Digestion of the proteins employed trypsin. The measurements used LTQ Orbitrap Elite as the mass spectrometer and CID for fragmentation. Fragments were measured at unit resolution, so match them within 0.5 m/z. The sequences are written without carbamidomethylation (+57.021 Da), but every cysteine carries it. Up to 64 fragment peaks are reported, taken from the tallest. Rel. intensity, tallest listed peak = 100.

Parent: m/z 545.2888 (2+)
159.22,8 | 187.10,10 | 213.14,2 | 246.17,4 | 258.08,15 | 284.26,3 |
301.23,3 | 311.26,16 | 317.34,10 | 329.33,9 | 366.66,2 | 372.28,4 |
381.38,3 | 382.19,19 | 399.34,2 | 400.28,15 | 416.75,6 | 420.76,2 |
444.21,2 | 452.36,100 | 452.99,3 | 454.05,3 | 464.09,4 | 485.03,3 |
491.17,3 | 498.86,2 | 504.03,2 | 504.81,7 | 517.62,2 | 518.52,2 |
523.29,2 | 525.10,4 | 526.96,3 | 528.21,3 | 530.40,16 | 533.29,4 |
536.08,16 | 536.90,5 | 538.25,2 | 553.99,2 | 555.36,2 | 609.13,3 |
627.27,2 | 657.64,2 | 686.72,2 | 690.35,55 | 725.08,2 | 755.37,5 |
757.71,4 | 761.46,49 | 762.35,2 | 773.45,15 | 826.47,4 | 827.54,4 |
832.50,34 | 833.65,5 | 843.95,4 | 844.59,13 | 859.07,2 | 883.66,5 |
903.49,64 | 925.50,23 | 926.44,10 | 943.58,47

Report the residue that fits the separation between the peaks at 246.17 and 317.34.
Gap: 71.17 | Match: alanine (A) | Residue mass: 71.04

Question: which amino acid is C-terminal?
Lysine (K).

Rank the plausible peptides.
* SVAAACNVAVK (confident, 99%)

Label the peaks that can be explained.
{"159.22": "a2", "187.10": "b2", "246.17": "y2", "258.08": "b3", "301.23": "a4", "311.26": "b4-H2O", "317.34": "y3", "329.33": "b4", "381.38": "y7²⁺", "382.19": "b5-H2O", "400.28": "b5", "416.75": "y8²⁺", "452.36": "y9²⁺", "530.40": "y5", "690.35": "y6", "755.37": "b8-H2O", "761.46": "y7", "762.35": "y7 isotope", "773.45": "b8", "826.47": "b9-H2O", "827.54": "b9-NH3", "832.50": "y8", "833.65": "y8 isotope", "844.59": "b9", "903.49": "y9", "925.50": "b10-H2O", "926.44": "b10-H2O isotope", "943.58": "b10"}

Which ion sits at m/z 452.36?
Ion y9²⁺ is the peak at m/z 452.36: the last 9 residues (AAACNVAVK), charge 2+.